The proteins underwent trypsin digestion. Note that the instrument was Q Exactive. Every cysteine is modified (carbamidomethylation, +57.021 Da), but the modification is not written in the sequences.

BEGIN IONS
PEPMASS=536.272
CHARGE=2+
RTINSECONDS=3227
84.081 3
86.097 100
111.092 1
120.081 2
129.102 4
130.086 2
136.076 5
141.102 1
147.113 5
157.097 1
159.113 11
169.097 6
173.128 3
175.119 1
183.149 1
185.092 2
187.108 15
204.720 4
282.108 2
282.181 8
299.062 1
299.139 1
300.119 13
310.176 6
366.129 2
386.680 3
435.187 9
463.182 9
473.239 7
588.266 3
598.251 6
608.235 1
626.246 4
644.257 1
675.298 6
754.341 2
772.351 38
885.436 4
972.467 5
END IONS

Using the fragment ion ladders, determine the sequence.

The precursor is at m/z 536.272, its charge is 2+, and its neutral mass is 1070.529 Da.

y series, read from the C-terminus, starting from water plus a proton (19.018):
y1 147.113: +128.095 = K
y2 310.176: +163.063 = Y
y3 473.239: +163.063 = Y
y4 588.266: +115.027 = D
y5 675.298: +87.032 = S
y6 772.351: +97.053 = P
y7 885.436: +113.085 = L/I
y8 972.467: +87.031 = S
Last y ion to whole peptide (MH+): 99.07 = V

The spectrum is assigned to VSLPSDYYK, calculated mass 1070.528 Da. The ladders do not distinguish L from I.

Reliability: very strong, 99%
Assigned peaks: 84.081 is immonium K-NH3, 86.097 is immonium L/I, 129.102 is y1-H2O+, 130.086 is y1-NH3+, 136.076 is immonium Y, 147.113 is y1+, 157.097 is PS-CO internal, 159.113 is a2+, 169.097 is b2-H2O+, 185.092 is PS internal, 187.108 is b2+, 282.108 is PSD-H2O internal, 282.181 is b3-H2O+, 300.119 is PSD internal, 310.176 is y2+, 366.129 is SDY internal, 386.680 is y6++, 463.182 is PSDY internal, 473.239 is y3+, 588.266 is y4+, 626.246 is PSDYY internal, 675.298 is y5+, 754.341 is y6-H2O+, 772.351 is y6+, 885.436 is y7+, 972.467 is y8+